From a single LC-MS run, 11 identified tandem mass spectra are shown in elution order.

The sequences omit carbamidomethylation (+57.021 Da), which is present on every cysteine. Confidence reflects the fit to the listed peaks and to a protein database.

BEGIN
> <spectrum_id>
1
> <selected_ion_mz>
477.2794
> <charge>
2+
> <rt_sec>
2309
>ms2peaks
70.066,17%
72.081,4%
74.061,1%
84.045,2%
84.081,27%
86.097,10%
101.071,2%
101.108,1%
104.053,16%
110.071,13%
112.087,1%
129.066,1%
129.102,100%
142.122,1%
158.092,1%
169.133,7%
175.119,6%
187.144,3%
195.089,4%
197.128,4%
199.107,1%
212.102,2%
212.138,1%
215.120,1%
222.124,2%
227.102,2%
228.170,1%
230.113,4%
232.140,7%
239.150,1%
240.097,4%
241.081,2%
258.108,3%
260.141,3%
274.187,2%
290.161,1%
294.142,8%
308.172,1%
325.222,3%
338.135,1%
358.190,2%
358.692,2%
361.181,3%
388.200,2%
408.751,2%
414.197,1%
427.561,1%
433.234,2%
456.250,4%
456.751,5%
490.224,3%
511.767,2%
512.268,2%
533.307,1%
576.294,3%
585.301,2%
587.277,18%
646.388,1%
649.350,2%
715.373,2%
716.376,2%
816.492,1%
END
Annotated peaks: 175.119 y_1 +R, 533.307 y_4 +KTE, 646.388 y_5 +L, 816.492 y_7 +GI, 408.751 y_7 2+, 195.089 b_2 +HG, 308.172 b_3 +I, 158.092 y_1-NH3, 290.161 b_3-H2O, 74.061 immonium T, 84.045 immonium E-H2O, 84.081 immonium K-NH3, 86.097 immonium L/I, 101.108 immonium K, 110.071 immonium H, 112.087 immonium R-NH3
Best hit: HGILKTER [90%]
Formula: C41H72N14O12
Precursor mass error: -1.2 ppm
Neutral mass: 952.544 Da

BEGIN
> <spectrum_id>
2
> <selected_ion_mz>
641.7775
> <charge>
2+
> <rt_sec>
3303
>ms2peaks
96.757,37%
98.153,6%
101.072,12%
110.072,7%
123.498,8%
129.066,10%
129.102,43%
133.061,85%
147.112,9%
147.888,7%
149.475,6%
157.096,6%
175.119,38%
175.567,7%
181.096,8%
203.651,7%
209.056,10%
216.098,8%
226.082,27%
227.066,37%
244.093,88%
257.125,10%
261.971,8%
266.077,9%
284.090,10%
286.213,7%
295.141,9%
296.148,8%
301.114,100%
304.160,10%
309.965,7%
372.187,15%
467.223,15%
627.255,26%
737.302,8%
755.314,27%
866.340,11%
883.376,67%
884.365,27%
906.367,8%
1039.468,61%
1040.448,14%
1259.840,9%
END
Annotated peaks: 175.119 y_1 +R, 304.160 y_2 +E, 467.223 y_3 +Y, 627.255 y_4 +C, 755.314 y_5 +Q, 883.376 y_6 +Q, 1039.468 y_8 +GV, 244.093 b_2 +DQ, 301.114 b_3 +G, 737.302 y_5-H2O, 866.340 y_6-NH3, 226.082 b_2-H2O, 227.066 b_2-NH3, 284.090 b_3-NH3, 216.098 a_2, 129.102 int GV-CO, 157.096 int GV, 257.125 int QQ, 101.072 immonium Q
Best hit: DQGVQQCYER [99%]
Formula: C51H79N17O20S
Precursor mass error: -0.3 ppm
Neutral mass: 1281.540 Da

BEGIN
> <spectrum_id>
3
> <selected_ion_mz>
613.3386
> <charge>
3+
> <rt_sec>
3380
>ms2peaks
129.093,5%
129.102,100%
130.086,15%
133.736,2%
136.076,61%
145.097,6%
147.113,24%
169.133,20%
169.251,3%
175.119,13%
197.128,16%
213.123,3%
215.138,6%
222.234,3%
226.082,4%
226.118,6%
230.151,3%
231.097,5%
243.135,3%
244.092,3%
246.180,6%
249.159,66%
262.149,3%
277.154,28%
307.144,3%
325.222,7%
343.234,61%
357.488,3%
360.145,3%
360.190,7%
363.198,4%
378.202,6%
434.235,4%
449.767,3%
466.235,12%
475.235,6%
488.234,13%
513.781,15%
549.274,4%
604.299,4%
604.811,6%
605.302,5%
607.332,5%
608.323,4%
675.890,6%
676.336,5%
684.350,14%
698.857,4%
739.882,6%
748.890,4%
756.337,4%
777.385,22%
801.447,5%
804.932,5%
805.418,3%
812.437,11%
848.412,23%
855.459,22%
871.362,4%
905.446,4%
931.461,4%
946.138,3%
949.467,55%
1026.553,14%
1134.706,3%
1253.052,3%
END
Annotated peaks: 147.113 y_1 +K, 246.180 y_2 +V, 343.234 y_3 +P, 801.447 y_8, 1026.553 y_10 +PQ, 513.781 y_10 2+, 675.890 y_13 2+ +PVK, 804.932 y_15 2+ +EE, 855.459 y_16 2+ +T, 230.151 b_2 +KT, 488.234 b_4 +EE, 684.350 b_6 +PV, 698.857 b_13 2+, 129.102 y_1-H2O, 130.086 y_1-NH3, 325.222 y_3-H2O, 213.123 b_2-NH3, 739.882 b_14-NH3 2+, 607.332 p-H2O 3+
Best hit: KTEEPVKPQASNSVPVK [99%]
Formula: C80H136N22O27
Precursor mass error: -0.3 ppm
Neutral mass: 1836.994 Da
Probable co-eluting peptide: YLTATNQATSR (2+), giving 175.119 y_1, 262.149 y_2, 277.154 b_2, 363.198 y_3, 378.202 b_3, 434.235 y_4, 676.336 y_6, 777.385 y_7, 949.467 y_9

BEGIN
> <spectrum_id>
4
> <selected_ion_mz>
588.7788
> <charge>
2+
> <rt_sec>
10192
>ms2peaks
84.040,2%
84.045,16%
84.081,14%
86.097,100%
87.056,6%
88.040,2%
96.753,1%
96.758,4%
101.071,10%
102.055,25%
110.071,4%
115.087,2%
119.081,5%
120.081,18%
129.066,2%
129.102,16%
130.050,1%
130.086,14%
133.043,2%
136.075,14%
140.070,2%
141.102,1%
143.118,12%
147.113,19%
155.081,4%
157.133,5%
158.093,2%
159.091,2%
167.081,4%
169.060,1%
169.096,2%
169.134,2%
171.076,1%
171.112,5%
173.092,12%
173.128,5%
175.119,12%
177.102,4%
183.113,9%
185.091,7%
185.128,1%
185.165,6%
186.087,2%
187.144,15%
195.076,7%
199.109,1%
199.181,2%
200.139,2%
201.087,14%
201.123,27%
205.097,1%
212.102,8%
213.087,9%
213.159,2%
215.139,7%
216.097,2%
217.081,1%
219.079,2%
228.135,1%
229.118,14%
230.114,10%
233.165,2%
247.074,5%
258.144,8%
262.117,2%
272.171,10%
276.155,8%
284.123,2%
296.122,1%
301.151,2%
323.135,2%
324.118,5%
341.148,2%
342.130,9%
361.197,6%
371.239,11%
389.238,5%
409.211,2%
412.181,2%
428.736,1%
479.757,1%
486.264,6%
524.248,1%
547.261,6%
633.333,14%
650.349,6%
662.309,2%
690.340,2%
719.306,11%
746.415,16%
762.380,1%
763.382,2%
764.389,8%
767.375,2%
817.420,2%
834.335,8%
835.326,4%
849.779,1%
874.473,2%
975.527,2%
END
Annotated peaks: 147.113 y_1 +K, 276.155 y_2 +E, 389.238 y_3 +L, 650.349 y_5 +NF, 764.389 y_6 +N, 213.087 b_2 +(pyro)-QT, 342.130 b_3 +E, 129.102 y_1-H2O, 130.086 y_1-NH3, 258.144 y_2-H2O, 817.420 y_7-H2O, 409.211 y_7-H2O 2+, 195.076 b_2-H2O, 324.118 b_3-H2O, 84.045 a_1, 185.091 a_2, 84.081 immonium K-NH3, 86.097 immonium L/I, 87.056 immonium N, 101.071 immonium Q, 102.055 immonium E, 120.081 immonium F
Best hit: (pyro)-QTEANNFLEK [99%]
Formula: C51H77N13O19
Precursor mass error: -2.4 ppm
Neutral mass: 1175.543 Da

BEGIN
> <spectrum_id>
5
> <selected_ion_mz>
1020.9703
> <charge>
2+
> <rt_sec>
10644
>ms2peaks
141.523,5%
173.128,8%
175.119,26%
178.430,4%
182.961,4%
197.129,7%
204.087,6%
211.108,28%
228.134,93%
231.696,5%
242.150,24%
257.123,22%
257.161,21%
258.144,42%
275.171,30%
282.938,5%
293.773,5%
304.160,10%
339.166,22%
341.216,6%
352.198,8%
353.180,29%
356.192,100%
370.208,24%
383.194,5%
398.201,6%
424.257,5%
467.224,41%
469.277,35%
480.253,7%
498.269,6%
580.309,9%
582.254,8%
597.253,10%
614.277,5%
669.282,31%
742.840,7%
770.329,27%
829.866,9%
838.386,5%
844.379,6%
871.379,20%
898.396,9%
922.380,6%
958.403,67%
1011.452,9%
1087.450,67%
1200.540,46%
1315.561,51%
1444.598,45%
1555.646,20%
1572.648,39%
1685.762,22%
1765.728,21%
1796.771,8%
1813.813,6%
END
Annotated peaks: 175.119 y_1 +R, 304.160 y_2 +E, 467.224 y_3 +Y, 582.254 y_4 +D, 669.282 y_5 +S, 770.329 y_6 +T, 871.379 y_7 +T, 958.403 y_8 +S, 1087.450 y_9 +E, 1200.540 y_10 +I, 1315.561 y_11 +D, 1444.598 y_12 +E, 1572.648 y_13 +Q, 1685.762 y_14 +L, 1813.813 y_15 +Q, 228.134 b_2 +VQ, 356.192 b_3 +Q, 469.277 b_4 +L, 1555.646 y_13-NH3, 1796.771 y_15-NH3, 898.396 y_15-H2O 2+, 211.108 b_2-NH3, 339.166 b_3-NH3, 580.309 b_5-NH3, 242.150 int QL, 257.123 int QQ, 370.208 int QQL, 498.269 int QQLQ
Best hit: VQQLQEDIESTTSDYER [99%]
Formula: C84H133N23O36
Precursor mass error: -1.1 ppm
Neutral mass: 2039.926 Da

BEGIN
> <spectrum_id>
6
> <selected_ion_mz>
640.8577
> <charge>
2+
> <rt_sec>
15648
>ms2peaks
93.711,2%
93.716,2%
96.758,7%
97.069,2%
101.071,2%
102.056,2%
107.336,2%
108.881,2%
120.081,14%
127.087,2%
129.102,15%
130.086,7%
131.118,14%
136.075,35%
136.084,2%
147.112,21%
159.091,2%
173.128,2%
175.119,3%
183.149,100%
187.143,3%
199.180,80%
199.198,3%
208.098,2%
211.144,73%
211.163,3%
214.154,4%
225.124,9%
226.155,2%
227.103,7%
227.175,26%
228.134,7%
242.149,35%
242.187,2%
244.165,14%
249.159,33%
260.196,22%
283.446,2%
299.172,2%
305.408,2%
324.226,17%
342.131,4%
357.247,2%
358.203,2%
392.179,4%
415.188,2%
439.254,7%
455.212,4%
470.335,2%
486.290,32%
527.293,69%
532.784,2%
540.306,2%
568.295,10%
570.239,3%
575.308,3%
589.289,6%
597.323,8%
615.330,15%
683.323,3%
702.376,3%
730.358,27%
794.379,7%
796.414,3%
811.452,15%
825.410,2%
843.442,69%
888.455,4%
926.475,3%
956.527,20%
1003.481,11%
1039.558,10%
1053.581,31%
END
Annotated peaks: 147.112 y_1 +K, 244.165 y_2 +P, 357.247 y_3 +L, 470.335 y_4 +L, 811.452 y_7 +PDE, 926.475 y_8 +D, 1039.558 y_9 +I, 242.149 b_2 +IQ, 129.102 y_1-H2O, 130.086 y_1-NH3, 226.155 y_2-H2O, 575.308 y_10-H2O 2+, 225.124 b_2-NH3, 214.154 a_2, 101.071 immonium Q, 102.056 immonium E
Best hit: IQIDPDELLPK [90%]
Formula: C58H97N13O19
Precursor mass error: -1.2 ppm
Neutral mass: 1279.701 Da
Probable co-eluting peptide: IIPLLDEPELK (2+), giving 227.175 b_2, 260.196 y_2, 324.226 b_3, 486.290 y_4, 615.330 y_5, 730.358 y_6, 843.442 y_7, 956.527 y_8, 1053.581 y_9

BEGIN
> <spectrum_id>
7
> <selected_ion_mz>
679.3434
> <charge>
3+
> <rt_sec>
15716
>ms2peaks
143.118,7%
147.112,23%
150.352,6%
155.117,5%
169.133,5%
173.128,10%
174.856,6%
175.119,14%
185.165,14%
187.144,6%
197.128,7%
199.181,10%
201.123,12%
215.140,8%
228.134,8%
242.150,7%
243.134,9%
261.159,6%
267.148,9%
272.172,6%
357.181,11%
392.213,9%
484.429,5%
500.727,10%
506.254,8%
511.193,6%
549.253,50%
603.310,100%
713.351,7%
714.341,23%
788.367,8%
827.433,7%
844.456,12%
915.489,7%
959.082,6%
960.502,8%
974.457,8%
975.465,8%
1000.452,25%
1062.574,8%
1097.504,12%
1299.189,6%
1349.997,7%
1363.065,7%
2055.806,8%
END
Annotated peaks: 147.112 y_1 +K, 392.213 y_4 +TSG, 506.254 y_5 +N, 844.456 y_8 +IQP, 915.489 y_9 +A, 1062.574 y_10 +F, 201.123 b_2 +VT, 603.310 b_6, 974.457 b_9 +ELE, 713.351 y_7-H2O, 357.181 y_7-H2O 2+, 827.433 y_8-NH3, 714.341 b_7-H2O, 173.128 a_2, 215.140 int EL-CO, 242.150 int IQ, 243.134 int EL, 975.465 b_9 isotope
Best hit: VTSLDSELEFAIQPNTSGK [90%]
Formula: C88H142N22O33
Precursor mass error: -1.3 ppm
Neutral mass: 2035.008 Da

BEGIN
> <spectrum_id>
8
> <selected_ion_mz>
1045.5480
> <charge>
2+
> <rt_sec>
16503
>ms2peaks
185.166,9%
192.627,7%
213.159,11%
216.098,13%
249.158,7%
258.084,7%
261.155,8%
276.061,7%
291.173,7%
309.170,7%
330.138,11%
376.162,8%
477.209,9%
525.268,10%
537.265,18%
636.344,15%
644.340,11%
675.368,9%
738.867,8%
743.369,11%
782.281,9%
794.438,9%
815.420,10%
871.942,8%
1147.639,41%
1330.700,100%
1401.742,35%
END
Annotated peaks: 261.155 y_2 +NK, 537.265 y_4 +FE, 636.344 y_5 +V, 1330.700 y_12, 1401.742 y_13 +A, 213.159 b_2 +VI, 525.268 b_5-NH3, 743.369 b_7-NH3, 185.166 a_2, 216.098 int TN, 330.138 int TNN, 376.162 int NNF, 477.209 int TNNF
Best hit: VITNNFAPVAANELVFENK [90%]
Formula: C95H148N24O29
Precursor mass error: -1.4 ppm
Neutral mass: 2089.081 Da

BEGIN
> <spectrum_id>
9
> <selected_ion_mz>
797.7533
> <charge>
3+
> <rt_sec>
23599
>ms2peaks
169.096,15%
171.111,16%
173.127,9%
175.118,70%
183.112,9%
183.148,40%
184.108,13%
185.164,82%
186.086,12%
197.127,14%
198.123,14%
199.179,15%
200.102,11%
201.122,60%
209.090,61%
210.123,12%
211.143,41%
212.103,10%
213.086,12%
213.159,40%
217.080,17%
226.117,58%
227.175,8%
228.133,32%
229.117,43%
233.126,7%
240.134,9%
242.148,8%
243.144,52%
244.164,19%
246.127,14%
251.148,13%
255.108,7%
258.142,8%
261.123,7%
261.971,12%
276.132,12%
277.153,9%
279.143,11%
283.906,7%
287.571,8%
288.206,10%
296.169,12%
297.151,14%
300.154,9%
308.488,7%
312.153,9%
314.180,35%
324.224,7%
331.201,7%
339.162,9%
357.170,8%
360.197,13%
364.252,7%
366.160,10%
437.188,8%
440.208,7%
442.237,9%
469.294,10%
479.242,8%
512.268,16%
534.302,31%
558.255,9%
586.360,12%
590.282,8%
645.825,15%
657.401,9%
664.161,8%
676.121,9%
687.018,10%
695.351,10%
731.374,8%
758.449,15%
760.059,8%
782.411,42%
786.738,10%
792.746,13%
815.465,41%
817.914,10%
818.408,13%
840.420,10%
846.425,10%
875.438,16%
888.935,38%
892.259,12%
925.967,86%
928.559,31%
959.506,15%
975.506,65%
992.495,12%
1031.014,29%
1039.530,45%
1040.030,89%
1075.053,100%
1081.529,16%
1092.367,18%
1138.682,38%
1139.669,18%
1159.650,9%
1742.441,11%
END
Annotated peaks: 175.118 y_1 +R, 534.302 y_4 +YPV, 512.268 y_8 2+, 782.411 y_13 2+, 875.438 y_15 2+ +AD, 925.967 y_16 2+ +T, 975.506 y_17 2+ +V, 1039.530 y_18 2+ +Q, 1075.053 y_19 2+ +A, 243.144 b_2 +NK, 314.180 b_3 +A, 442.237 b_4 +Q, 1031.014 y_18-NH3 2+, 226.117 b_2-NH3, 296.169 b_3-H2O, 297.151 b_3-NH3, 300.154 int DAI, 1040.030 y_18 2+ isotope
Best hit: NKAQVTADAILQDGRFEYPVR [90%]
Formula: C105H167N31O33
Precursor mass error: +1.6 ppm
Neutral mass: 2390.238 Da

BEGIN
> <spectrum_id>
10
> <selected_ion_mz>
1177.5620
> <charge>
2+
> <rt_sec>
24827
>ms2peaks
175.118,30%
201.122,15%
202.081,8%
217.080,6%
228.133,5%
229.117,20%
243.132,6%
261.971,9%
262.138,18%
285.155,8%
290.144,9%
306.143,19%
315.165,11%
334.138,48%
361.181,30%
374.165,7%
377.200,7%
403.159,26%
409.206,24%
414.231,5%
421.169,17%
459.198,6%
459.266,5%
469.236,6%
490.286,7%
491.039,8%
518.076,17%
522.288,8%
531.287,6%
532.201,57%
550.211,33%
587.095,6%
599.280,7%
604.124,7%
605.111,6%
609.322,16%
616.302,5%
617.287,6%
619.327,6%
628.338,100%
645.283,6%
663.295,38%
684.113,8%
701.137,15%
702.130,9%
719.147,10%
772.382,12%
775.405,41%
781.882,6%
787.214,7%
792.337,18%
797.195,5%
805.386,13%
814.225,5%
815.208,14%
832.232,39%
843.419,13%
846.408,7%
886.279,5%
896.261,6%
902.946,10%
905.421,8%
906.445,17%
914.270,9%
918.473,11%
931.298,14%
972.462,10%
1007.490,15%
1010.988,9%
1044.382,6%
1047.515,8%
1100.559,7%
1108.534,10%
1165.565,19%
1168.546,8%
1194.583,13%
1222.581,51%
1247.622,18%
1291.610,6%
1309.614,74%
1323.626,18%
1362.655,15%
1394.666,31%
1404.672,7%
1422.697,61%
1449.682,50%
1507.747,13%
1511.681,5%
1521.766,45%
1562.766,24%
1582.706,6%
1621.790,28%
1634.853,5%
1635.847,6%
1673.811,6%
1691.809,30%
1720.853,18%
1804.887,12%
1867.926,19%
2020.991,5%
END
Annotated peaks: 262.138 y_2 +DK, 409.206 y_3 +F, 522.288 y_4 +L, 609.322 y_5 +S, 772.382 y_6 +Y, 843.419 y_7 +A, 972.462 y_8 +E, 1100.559 y_9 +K, 1247.622 y_10 +F, 1362.655 y_11 +D, 1449.682 y_12 +S, 1562.766 y_13 +I, 781.882 y_13 2+, 1691.809 y_14 +E, 846.408 y_14 2+, 1804.887 y_15 +I, 902.946 y_15 2+, 1010.988 y_17 2+ +SE, 334.138 b_3 +(ac)-SGF, 421.169 b_4 +S, 550.211 b_5 +E, 663.295 b_6 +I, 792.337 b_7 +E, 905.421 b_8 +I, 1511.681 b_13, 1582.706 b_14 +A, 1673.811 y_14-H2O, 403.159 b_4-H2O, 532.201 b_5-H2O, 645.283 b_6-H2O, 306.143 a_3, 1168.546 p-H2O 2+
Best hit: (ac)-SGFSEIEISDFKEAYSLFDK [99%]
Formula: C108H156N22O37
Precursor mass error: +3.9 ppm
Neutral mass: 2353.109 Da
Probable co-eluting peptide: TTNGLFVNLAEFELGEELTEK (2+), giving 374.165 b_4, 377.200 y_3, 490.286 y_4, 619.327 y_5, 805.386 y_7, 918.473 y_8, 1047.515 y_9, 1194.583 y_10, 1323.626 y_11, 1394.666 y_12, 1507.747 y_13, 1621.790 y_14, 1720.853 y_15, 1867.926 y_16

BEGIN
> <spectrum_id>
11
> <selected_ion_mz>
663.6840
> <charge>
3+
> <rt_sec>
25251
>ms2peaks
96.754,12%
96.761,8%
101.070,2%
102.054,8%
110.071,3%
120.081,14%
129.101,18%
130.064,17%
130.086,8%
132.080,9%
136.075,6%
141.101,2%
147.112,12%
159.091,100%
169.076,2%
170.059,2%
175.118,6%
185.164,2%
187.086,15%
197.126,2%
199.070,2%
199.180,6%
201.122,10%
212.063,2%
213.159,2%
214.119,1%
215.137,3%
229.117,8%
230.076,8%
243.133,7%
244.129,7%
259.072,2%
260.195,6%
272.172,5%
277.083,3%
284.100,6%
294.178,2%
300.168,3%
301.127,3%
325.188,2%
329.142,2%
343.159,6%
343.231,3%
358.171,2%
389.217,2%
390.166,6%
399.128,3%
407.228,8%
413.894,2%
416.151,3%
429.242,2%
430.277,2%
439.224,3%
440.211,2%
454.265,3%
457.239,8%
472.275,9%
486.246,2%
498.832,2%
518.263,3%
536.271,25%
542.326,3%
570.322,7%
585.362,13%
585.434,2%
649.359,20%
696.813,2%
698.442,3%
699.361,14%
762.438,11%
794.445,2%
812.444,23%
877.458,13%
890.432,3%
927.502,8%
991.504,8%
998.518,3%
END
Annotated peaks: 147.112 y_1 +K, 260.195 y_2 +I, 407.228 y_3 +M(ox), 536.271 y_4 +E, 649.359 y_5 +I, 325.188 y_5 2+, 762.438 y_6 +L, 877.458 y_7 +D, 991.504 y_8 +N, 244.129 b_2 +KD, 358.171 b_3 +N, 457.239 b_4 +V, 570.322 b_5 +L, 699.361 b_6 +E, 812.444 b_7 +L, 998.518 b_8 +W, 129.101 y_1-H2O, 130.086 y_1-NH3, 343.231 y_3-CH4SO, 389.217 y_3-H2O, 472.275 y_4-CH4SO, 518.263 y_4-H2O, 698.442 y_6-CH4SO, 927.502 y_8-CH4SO, 439.224 b_4-H2O, 440.211 b_4-NH3, 794.445 b_7-H2O, 429.242 a_4, 542.326 a_5, 185.164 int VL-CO, 201.122 int DL-CO, 213.159 int VL, 214.119 int NV, 215.137 int LE-CO, 229.117 int DL, 230.076 int DN, 243.133 int LE, 259.072 int EM(ox)-H2O, 272.172 int LW-CO, 277.083 int EM(ox), 300.168 int LW, 301.127 int WN, 329.142 int DNV, 343.159 int NDL, 390.166 int IEM(ox), 416.151 int WND, 102.054 immonium E, 159.091 immonium W
Best hit: KDNVLELWNDLIEM(ox)IK [99%]
Formula: C89H145N21O28S
Precursor mass error: +0.7 ppm
Neutral mass: 1988.030 Da

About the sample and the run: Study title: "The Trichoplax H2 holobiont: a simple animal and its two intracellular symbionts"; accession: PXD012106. Source species: Trichoplax sp. H2. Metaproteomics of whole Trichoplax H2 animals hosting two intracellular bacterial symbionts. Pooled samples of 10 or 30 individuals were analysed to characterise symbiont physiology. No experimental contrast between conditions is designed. Sample conditions: material: whole animals. The protease used was trypsin. The spectra come from Q Exactive, and fragmentation was by HCD.